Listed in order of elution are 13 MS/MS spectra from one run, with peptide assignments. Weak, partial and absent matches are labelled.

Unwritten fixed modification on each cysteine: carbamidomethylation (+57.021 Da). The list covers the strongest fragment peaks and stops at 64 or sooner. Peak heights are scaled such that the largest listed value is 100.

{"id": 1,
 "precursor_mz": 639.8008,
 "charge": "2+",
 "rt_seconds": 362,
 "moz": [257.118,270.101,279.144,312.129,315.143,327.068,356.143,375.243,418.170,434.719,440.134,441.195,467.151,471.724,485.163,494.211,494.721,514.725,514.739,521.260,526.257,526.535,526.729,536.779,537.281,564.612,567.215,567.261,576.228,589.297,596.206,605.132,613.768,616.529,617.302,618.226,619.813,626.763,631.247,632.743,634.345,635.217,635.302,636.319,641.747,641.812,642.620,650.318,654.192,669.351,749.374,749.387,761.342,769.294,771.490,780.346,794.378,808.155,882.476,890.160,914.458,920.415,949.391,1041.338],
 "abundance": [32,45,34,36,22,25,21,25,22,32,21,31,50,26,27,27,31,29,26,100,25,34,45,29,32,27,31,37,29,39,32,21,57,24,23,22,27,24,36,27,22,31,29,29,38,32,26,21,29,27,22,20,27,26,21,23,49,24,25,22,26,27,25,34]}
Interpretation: VEQQCIGSTTR
Confidence: 60%
Fragment annotation:
m/z 521.260: y5
m/z 634.345: y6
m/z 794.378: y7

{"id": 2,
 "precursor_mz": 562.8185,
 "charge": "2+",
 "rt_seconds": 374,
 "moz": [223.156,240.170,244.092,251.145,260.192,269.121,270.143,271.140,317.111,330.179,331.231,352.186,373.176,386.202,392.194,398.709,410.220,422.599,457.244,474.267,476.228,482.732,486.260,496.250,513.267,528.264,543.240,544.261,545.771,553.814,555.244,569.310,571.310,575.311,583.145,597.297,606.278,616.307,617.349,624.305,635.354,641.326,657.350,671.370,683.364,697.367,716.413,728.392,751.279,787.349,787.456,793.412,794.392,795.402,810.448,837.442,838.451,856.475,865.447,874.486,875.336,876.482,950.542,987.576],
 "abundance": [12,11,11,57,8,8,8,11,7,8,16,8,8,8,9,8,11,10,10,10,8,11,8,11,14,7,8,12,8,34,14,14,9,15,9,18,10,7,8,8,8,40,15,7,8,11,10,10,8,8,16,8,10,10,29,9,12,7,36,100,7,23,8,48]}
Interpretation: unknown

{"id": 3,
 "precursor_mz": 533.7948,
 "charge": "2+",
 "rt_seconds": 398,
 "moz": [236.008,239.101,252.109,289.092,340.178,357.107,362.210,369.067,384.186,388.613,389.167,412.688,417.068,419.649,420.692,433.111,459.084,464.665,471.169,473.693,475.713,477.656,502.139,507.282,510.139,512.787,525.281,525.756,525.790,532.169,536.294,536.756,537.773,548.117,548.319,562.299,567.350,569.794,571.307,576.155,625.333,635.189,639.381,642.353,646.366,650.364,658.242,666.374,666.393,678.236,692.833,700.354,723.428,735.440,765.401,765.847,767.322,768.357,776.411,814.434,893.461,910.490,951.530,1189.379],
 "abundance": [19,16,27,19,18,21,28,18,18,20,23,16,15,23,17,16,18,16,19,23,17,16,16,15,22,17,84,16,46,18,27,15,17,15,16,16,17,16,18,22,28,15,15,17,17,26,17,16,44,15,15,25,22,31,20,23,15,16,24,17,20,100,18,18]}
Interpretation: RPLEVAPER
Confidence: 40%
Fragment annotation:
m/z 384.186: y3-NH3
m/z 525.281: prec-NH3²⁺
m/z 666.393: b6
m/z 700.354: y6
m/z 893.461: y8-NH3
m/z 910.490: y8

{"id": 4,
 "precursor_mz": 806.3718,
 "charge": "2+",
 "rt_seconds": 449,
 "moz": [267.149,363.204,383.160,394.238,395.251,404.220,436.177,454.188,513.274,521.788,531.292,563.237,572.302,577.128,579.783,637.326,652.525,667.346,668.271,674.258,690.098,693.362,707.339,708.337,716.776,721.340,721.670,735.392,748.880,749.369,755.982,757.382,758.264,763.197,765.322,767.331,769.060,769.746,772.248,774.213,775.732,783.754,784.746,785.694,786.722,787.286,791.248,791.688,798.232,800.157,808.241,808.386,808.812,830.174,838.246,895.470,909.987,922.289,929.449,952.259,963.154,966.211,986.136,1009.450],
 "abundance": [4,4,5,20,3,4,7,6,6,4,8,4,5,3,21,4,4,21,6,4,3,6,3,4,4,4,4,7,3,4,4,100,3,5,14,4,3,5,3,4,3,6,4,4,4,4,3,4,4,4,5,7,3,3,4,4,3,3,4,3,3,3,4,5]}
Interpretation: unidentified

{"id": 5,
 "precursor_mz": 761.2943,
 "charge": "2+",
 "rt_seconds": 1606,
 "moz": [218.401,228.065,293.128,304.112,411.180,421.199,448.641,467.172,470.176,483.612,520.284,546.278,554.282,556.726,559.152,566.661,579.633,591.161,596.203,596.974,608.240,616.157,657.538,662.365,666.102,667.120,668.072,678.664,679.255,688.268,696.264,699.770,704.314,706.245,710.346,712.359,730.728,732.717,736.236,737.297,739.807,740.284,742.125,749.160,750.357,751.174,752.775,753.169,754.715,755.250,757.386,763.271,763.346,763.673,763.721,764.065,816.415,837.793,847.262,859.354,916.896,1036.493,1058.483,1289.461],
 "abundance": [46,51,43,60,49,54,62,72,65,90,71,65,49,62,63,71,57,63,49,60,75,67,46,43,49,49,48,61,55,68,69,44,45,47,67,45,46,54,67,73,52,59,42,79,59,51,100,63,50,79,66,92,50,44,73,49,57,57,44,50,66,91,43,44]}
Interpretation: unassigned

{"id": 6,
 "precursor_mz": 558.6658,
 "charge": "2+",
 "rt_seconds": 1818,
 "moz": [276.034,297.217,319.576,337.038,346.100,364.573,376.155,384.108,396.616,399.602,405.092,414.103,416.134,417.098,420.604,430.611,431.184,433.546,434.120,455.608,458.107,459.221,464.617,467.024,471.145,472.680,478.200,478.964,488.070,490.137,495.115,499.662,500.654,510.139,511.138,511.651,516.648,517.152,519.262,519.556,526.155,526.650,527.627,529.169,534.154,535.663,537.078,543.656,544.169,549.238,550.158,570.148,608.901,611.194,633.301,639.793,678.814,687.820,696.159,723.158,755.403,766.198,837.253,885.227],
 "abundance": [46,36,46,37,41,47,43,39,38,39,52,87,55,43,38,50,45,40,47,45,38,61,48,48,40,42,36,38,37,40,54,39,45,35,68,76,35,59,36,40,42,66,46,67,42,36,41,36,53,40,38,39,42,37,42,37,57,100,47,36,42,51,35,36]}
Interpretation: no reliable match

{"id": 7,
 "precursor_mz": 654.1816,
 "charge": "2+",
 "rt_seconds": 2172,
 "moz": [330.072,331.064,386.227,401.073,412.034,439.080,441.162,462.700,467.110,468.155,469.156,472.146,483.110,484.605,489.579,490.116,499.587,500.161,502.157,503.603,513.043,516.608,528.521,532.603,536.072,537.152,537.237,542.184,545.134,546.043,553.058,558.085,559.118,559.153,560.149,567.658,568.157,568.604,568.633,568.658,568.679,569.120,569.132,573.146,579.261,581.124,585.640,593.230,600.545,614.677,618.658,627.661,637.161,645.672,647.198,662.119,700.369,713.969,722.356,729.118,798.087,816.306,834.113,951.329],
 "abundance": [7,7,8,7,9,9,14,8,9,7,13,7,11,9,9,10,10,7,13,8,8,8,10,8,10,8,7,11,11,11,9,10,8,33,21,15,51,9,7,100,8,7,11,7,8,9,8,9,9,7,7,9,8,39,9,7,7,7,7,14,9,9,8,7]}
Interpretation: no confident match

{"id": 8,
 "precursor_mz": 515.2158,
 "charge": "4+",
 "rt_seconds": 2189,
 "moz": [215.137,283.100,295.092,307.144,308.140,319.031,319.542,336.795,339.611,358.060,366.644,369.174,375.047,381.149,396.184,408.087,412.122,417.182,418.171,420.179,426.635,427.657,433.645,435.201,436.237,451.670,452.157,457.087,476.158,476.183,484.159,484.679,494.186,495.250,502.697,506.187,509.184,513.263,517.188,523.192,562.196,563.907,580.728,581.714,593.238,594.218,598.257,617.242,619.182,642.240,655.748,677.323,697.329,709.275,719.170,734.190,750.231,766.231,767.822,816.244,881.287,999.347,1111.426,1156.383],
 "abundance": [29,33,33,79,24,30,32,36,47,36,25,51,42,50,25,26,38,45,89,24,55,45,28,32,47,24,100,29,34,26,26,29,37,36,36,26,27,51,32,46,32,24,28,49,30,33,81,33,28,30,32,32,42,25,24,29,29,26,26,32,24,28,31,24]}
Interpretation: no confident match

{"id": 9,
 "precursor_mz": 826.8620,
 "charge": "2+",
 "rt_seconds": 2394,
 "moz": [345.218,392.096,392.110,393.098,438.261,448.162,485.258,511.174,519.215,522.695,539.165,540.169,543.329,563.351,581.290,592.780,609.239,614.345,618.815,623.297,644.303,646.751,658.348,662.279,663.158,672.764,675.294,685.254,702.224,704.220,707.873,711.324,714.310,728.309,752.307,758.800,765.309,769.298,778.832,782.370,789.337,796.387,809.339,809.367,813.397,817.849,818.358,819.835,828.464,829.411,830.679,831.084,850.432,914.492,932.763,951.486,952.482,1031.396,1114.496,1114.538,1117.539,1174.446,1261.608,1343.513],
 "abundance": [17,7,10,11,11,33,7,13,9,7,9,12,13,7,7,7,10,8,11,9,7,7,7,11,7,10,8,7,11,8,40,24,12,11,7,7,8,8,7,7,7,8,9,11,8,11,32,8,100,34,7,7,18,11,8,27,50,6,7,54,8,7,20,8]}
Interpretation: CACFYTDNLYVAR
Confidence: 80%
Fragment annotation:
m/z 345.218: y3
m/z 392.110: b3
m/z 511.174: a4
m/z 539.165: b4
m/z 702.224: b5
m/z 711.324: y11²⁺
m/z 817.849: prec-H2O²⁺
m/z 818.358: prec-NH3²⁺
m/z 850.432: y7
m/z 951.486: y8
m/z 1114.538: y9
m/z 1261.608: y10

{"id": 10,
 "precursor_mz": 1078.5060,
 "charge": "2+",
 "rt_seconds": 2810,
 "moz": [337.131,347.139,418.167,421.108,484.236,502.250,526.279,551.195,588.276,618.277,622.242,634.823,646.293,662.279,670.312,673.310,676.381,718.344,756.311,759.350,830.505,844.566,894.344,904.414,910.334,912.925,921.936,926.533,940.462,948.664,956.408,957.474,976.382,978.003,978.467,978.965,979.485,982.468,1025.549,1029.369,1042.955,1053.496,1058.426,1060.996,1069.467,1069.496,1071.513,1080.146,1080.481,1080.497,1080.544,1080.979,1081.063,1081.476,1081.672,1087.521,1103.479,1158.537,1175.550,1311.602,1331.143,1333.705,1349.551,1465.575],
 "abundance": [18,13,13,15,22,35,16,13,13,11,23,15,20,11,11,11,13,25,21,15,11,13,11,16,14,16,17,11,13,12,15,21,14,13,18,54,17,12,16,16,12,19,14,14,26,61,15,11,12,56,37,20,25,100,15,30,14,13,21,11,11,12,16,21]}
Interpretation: AELTSQESQISTYEEELAK
Confidence: 60%
Fragment annotation:
m/z 484.236: b5-H2O
m/z 502.250: b5
m/z 759.350: b7
m/z 912.925: y16-H2O²⁺
m/z 921.936: y16²⁺
m/z 978.467: y17²⁺
m/z 982.468: y8
m/z 1069.496: y9
m/z 1087.521: b10

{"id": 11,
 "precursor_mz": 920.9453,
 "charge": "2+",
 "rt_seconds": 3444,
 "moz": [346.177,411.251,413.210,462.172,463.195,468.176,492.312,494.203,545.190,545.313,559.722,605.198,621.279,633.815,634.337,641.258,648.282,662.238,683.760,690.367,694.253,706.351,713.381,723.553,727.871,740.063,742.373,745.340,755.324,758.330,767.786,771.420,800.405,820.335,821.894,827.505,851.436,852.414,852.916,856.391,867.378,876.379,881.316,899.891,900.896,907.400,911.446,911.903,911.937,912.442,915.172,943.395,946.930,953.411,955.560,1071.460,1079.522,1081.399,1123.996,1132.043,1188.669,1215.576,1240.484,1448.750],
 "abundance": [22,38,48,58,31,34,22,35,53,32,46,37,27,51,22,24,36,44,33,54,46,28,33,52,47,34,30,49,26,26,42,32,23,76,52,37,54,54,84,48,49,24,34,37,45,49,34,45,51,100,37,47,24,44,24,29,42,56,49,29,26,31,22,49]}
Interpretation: unidentified

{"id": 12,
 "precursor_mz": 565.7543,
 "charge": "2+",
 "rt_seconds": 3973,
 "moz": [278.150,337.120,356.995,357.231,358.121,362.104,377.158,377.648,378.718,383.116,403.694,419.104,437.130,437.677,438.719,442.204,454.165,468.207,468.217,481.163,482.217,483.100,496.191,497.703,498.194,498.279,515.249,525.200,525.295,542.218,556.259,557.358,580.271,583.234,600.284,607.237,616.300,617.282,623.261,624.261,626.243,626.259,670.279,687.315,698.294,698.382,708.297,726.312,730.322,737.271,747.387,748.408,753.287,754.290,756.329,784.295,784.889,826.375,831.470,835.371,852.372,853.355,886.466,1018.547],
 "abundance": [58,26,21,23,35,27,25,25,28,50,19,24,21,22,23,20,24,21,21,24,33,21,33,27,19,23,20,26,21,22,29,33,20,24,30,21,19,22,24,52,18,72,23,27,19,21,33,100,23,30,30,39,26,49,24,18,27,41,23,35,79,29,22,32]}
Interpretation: no reliable match

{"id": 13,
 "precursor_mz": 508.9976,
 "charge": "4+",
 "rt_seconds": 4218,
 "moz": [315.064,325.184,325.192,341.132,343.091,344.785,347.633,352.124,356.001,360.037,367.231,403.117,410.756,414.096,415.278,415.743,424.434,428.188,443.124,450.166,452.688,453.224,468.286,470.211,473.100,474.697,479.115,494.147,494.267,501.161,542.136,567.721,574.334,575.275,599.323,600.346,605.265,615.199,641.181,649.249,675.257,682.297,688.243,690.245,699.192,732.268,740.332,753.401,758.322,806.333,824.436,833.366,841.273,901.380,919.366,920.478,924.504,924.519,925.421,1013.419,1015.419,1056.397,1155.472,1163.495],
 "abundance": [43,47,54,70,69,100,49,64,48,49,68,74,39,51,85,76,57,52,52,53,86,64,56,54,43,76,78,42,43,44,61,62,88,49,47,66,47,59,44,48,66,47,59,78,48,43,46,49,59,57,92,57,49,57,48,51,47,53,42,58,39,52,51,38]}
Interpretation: unknown

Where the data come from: Recorded for this sample: organism: Macaca fascicularis; material: sperm. Digestion enzyme: trypsin. Mass spectrometer: timsTOF Pro.